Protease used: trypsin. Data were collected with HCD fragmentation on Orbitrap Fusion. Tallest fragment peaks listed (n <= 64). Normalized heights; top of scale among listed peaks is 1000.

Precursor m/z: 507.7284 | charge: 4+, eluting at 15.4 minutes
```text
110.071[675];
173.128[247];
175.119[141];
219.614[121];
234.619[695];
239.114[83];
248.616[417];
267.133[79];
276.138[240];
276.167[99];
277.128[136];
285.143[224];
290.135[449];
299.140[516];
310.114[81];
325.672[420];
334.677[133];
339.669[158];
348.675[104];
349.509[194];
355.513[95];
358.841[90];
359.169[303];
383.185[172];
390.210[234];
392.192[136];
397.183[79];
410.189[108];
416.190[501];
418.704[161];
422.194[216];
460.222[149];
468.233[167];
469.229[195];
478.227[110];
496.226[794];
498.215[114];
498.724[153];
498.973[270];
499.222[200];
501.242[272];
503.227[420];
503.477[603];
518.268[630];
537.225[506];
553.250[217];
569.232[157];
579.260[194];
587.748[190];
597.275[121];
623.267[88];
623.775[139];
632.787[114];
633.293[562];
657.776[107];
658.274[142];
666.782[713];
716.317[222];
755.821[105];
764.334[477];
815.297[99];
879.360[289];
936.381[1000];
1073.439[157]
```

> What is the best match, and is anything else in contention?
SRDHTVSATHGDMDQNTR (secure, 99%)

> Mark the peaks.
y1 +R 175.119, y2 +T 276.167, y3 +N 390.210, y4 +Q 518.268, y5 +D 633.293, y6 +M 764.334, y7 +D 879.360, y8 +G 936.381, y9 +H 1073.439, y9(2+) 537.225, y10(2+) +T 587.748, y11(2+) +A 623.267, y12(2+) +S 666.782, y13(2+) +V 716.317, b3 +SRD 359.169, b4 +H 496.226, b4(2+) 248.616, b5 +T 597.275, b5(2+) 299.140, b6(2+) +V 348.675, b7(2+) +S 392.192, b12(2+) 632.787, b12(3+) 422.194, b14(2+) +MD 755.821, y4-17 501.242, y12-18(2+) 657.776, y12-17(2+) 658.274, b5-18 579.260, b5-18(2+) 290.135, b6-18(2+) 339.669, b7-18(2+) 383.185, b8-18(2+) 418.704, b9-18(2+) 469.229, b12-18(2+) 623.775, a4 468.233, prec-18(4+) 503.227, prec-17(4+) 503.477, internal HT 239.114, internal HGD 310.114, internal SATH 397.183, imm H 110.071

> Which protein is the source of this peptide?
Eukaryotic initiation factor 4A-1 (EIF4A1, P41376), residues 300 to 317 (shared; other genes: 7).